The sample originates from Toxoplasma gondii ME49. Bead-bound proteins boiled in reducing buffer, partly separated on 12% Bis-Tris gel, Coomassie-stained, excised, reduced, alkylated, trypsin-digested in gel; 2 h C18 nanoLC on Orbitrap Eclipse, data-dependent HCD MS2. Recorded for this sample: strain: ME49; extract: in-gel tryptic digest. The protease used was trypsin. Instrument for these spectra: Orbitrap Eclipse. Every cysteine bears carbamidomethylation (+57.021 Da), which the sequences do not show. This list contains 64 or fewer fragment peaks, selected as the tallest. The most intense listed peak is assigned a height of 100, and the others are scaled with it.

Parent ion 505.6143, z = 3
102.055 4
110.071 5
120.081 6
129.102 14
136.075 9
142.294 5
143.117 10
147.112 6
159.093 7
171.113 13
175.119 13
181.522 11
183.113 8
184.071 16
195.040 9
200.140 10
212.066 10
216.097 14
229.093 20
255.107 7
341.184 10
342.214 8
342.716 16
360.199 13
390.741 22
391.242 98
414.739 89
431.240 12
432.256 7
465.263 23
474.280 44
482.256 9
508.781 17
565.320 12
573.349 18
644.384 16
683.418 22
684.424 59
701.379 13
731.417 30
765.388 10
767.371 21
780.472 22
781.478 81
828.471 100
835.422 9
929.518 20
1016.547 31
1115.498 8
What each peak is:
175.119  y_1
474.280  y_4
573.349  y_5
644.384  y_6
731.417  y_7
828.471  y_8
414.739  y_8++
929.518  y_9
465.263  y_9++
1016.547  y_10
508.781  y_10++
565.320  y_11++
701.379  y_14++
171.113  b_2
482.256  b_5-NH3
143.117  a_2
216.097  internal TN
Peptide candidates:
1. LGTNLSTPSAVGNKR - 0.99
Modified residues: none
Formula: C63H111N21O22
Calculated mass: 1513.8213 Da
Precursor error: -0.1 ppm
Share of listed intensity explained: 46%
Cleavages seen: 11 of 14
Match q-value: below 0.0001
From protein: Cysteine repeat modular protein B (TGRH88_015880, A0A7J6KC99)
Residues: 7408-7422
Precursor neutral mass: 1513.821 Da
Order not fixed by the main ion series: T3-N4, G12-K14